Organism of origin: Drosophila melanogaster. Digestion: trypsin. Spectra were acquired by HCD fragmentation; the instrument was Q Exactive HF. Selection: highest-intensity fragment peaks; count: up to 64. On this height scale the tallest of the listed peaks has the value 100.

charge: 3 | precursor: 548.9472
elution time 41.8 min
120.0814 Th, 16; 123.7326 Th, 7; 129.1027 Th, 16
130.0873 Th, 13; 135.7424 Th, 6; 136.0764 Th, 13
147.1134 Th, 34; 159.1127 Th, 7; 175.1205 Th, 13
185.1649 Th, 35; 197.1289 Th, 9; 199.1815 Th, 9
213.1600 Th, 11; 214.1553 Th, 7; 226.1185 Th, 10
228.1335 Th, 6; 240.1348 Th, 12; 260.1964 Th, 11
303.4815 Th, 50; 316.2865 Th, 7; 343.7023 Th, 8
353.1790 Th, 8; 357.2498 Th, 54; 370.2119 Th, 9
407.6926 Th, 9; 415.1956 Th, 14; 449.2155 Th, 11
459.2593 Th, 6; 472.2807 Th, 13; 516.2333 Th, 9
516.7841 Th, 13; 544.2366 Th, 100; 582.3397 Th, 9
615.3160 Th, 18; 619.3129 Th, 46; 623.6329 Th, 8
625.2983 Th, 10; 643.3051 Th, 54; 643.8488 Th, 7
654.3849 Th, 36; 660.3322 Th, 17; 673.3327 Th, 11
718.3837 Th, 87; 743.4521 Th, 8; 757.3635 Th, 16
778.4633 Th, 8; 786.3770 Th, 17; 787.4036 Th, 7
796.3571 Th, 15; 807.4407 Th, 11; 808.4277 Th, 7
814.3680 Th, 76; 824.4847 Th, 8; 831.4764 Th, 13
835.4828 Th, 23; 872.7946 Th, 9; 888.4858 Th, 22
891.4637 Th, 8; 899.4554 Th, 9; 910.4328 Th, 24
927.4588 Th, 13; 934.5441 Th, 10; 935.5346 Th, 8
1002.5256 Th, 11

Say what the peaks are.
[(147.1134, "y1"), (260.1964, "y2"), (357.2498, "y3"), (472.2807, "y4"), (619.3129, "y5"), (718.3837, "y6"), (831.4764, "y7"), (888.4858, "y8"), (1002.5256, "y9"), (415.1956, "b3"), (544.2366, "b4"), (643.3051, "b5"), (814.3680, "b7"), (407.6926, "b7^2"), (927.4588, "b8"), (129.1027, "y1-18"), (130.0873, "y1-17"), (654.3849, "y6-64"), (824.4847, "y8-64"), (625.2983, "b5-18"), (796.3571, "b7-18"), (910.4328, "b8-17"), (786.3770, "a7"), (899.4554, "a8"), (185.1649, "internal-LV-28"), (213.1600, "internal-LV")]

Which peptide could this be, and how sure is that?
1. REEEVNGLVM(ox)DPLK (99%)